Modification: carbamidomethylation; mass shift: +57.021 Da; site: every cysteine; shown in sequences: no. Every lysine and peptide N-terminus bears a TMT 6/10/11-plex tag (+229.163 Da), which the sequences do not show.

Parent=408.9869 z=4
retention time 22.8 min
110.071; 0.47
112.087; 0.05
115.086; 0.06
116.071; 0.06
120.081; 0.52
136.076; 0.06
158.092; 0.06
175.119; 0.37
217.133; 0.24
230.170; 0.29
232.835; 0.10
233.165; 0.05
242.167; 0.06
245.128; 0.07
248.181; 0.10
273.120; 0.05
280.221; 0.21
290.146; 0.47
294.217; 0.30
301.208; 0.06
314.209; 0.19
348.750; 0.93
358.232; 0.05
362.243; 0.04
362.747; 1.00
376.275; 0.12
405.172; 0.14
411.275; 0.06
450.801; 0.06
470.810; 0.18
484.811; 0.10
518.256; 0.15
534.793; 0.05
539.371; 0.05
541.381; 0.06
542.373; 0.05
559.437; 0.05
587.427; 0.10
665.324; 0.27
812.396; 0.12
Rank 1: KHPFFLDDR, probability 0.99
Modifications: only the fixed ones
Formula: C71[13C]8H119N17[15N]2O18
Matched intensity: 67%
Cleavages seen: 8 of 8
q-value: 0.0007
Protein: Acid ceramidase (ASAH1, Q13510)
Species: Homo sapiens
Neutral mass: 1631.918 Da
Cleavage: one end was not made by the enzyme
Residues whose order the peaks leave open: none
Matched peaks: y1 at 175.119; y2 at 290.146; y3 at 405.172; y4 at 518.256; y5 at 665.324; y6 at 812.396; b1 at 587.427; b1²⁺ at 294.217; b2²⁺ at 362.747; b2³⁺ at 242.167; b3²⁺ at 411.275; b4²⁺ at 484.811; y1-NH3 at 158.092; y2-NH3 at 273.120; a1 at 559.437; PF-CO internal at 217.133; PF internal at 245.128; imm. H at 110.071; imm. R-NH3 at 112.087; imm. F at 120.081; whole tag at 230.170

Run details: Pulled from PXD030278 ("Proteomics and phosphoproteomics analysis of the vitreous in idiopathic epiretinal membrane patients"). Taxon: Homo sapiens. Recorded for this sample: material: vitreous humor. Protein cleavage by trypsin. Tandem mass spectra were obtained on Orbitrap Exploris 480 by means of HCD fragmentation.